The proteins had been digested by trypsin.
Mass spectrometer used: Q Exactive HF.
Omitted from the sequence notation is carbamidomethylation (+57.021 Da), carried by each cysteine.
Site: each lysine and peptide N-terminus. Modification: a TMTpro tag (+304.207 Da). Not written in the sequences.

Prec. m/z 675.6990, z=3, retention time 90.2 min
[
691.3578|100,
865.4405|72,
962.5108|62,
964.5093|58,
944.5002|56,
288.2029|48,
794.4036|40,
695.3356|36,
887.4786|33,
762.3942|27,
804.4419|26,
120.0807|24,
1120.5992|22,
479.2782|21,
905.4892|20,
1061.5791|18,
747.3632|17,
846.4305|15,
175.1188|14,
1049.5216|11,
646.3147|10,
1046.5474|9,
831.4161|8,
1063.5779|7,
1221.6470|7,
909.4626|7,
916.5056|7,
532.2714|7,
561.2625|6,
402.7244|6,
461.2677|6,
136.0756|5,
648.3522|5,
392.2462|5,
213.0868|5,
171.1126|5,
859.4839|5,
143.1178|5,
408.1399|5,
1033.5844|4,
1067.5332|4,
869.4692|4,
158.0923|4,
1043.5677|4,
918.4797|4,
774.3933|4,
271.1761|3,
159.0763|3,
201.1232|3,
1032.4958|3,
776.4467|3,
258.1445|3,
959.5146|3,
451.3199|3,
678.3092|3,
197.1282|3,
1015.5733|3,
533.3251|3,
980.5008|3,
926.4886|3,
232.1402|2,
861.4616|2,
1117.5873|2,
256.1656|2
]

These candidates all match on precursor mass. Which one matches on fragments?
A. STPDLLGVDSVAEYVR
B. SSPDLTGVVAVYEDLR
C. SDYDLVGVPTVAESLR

B = SSPDLTGVVAVYEDLR.

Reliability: firm, 99%
Peaks accounted for:
691.3578  b4+
865.4405  y7+
962.5108  b7+
964.5093  y8+
944.5002  b7-H2O+
288.2029  y2+
794.4036  y6+
695.3356  y5+
887.4786  b6-H2O+
804.4419  b5+
1120.5992  y10+
479.2782  b2+
905.4892  b6+
1061.5791  b8+
175.1188  y1+
1046.5474  y9-NH3+
1063.5779  y9+
1221.6470  y11+
532.2714  y4+
461.2677  b2-H2O+
136.0756  Imm-Y
392.2462  b1+
213.0868  int(PD)
171.1126  int(VA)
143.1178  int(VA-CO)
408.1399  int(YED)
1033.5844  a8+
158.0923  y1-NH3+
1043.5677  b8-H2O+
271.1761  y2-NH3+
159.0763  int(TG)
776.4467  a5+
258.1445  int(TGV)
678.3092  y5-NH3+
256.1656  int(GVV)